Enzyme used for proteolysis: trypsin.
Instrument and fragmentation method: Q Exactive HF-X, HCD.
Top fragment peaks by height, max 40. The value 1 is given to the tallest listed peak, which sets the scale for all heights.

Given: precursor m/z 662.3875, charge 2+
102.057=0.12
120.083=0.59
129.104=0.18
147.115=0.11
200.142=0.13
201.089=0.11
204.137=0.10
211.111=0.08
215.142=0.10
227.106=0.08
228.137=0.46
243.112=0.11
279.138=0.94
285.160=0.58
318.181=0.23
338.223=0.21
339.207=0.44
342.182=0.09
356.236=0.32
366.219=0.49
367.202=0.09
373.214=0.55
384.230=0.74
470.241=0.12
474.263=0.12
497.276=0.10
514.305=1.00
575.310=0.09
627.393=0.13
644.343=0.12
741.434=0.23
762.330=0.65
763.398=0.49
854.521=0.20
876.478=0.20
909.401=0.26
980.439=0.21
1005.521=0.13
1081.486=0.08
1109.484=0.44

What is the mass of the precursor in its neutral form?
1322.760 Da, found by subtracting 1.00728 from the m/z and multiplying the difference by 2.

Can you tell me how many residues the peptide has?
The peptide has 12 residues.

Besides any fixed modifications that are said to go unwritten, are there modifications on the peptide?
Nope.

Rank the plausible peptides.
LNNQLNIPVNGK (confidence 90%)

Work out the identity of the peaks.
- y1-H2O, 129.104
- y1, 147.115
- a2, 200.142
- y2, 204.137
- b2-NH3, 211.111
- b2, 228.137
- y3, 318.181
- b3, 342.182
- b4, 470.241
- y5-NH3, 497.276
- y5, 514.305
- y6, 627.393
- y7, 741.434
- y8, 854.521
Looks chimeric with: RNMTGSDFAEITSTTPEK/3 at m/z 662.32, with y3 373.214, y4 474.263, y5 575.310, b7 762.330, y7 763.398, y8 876.478, b8 909.401, b9 980.439, y9 1005.521, b10 1109.484